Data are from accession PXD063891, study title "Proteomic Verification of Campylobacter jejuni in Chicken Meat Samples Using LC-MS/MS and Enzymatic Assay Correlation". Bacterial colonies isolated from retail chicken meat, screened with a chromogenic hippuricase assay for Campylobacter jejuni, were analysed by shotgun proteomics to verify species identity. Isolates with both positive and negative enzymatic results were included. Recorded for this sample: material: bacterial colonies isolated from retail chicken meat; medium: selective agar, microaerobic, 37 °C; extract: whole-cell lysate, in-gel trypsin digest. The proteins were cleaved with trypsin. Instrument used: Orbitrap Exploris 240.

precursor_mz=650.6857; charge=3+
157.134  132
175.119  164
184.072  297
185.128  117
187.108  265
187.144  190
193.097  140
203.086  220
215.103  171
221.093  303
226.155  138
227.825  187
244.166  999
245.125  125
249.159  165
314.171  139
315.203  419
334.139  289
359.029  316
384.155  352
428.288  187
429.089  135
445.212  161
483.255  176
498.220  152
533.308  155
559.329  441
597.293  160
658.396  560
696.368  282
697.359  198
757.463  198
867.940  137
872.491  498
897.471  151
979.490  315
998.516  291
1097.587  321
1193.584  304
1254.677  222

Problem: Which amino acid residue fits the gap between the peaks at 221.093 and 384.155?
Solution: The observed gap, 163.062, agrees with the residue mass of tyrosine (Y), 163.063.

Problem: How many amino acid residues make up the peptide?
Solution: A total of 18 residues.

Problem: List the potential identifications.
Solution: YGYIKAPEGVDVVMIAPK
Chance of being right: 99%
Not ruled out: n/a

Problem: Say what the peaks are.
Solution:
  244.166 y2
  315.203 y3
  428.288 y4
  559.329 y5
  658.396 y6
  757.463 y7
  872.491 y8
  1254.677 y12
  221.093 b2
  384.155 b3
  696.368 b6
  979.490 b9
  1193.584 b11
  597.293 b11^2+
  226.155 y2-H2O
  193.097 a2
  157.134 internal IA-CO
  185.128 internal IA
  187.108 internal VD-CO
  215.103 internal VD
  314.171 internal VDV
  445.212 internal DVVM
  498.220 internal PEGVD

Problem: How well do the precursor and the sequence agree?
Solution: The calculated value is m/z 650.6850, and the resulting error is +1.0 ppm.

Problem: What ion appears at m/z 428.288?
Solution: m/z 428.288 is y4: the last 4 residues (IAPK), charge 1+.

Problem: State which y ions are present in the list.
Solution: y2, y3, y4, y5, y6, y7, y8 and y12.

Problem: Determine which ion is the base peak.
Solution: It is y2 at m/z 244.166: the last 2 residues (PK), charge 1+.